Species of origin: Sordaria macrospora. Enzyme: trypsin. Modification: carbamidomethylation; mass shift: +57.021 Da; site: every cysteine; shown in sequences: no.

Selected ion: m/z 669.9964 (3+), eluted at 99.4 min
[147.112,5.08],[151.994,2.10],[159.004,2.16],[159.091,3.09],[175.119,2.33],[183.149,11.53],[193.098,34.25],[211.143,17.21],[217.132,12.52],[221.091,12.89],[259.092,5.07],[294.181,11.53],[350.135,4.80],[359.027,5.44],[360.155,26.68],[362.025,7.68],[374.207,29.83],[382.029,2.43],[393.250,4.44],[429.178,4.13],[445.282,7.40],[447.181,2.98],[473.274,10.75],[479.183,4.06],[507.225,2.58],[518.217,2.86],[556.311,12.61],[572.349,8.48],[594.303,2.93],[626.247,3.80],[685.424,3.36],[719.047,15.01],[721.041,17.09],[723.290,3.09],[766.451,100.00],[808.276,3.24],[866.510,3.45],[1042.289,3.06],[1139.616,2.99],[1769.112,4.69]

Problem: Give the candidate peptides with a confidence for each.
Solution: GYEEFPFDSAVPLYVFK - 99%

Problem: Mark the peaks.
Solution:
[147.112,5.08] y1,[151.994,2.10] unknown,[159.004,2.16] unknown,[159.091,3.09] unknown,[175.119,2.33] unknown,[183.149,11.53] internal PL-CO,[193.098,34.25] a2,[211.143,17.21] internal PL,[217.132,12.52] unknown,[221.091,12.89] b2,[259.092,5.07] internal EE,[294.181,11.53] y2,[350.135,4.80] b3,[359.027,5.44] unknown,[360.155,26.68] internal PFD,[362.025,7.68] unknown,[374.207,29.83] internal PLY,[382.029,2.43] unknown,[393.250,4.44] y3,[429.178,4.13] unknown,[445.282,7.40] unknown,[447.181,2.98] unknown,[473.274,10.75] internal VPLY,[479.183,4.06] b4,[507.225,2.58] internal FPFD,[518.217,2.86] unknown,[556.311,12.61] y4,[572.349,8.48] unknown,[594.303,2.93] unknown,[626.247,3.80] b5,[685.424,3.36] unknown,[719.047,15.01] unknown,[721.041,17.09] unknown,[723.290,3.09] b6,[766.451,100.00] y6,[808.276,3.24] unknown,[866.510,3.45] unknown,[1042.289,3.06] unknown,[1139.616,2.99] unknown,[1769.112,4.69] unknown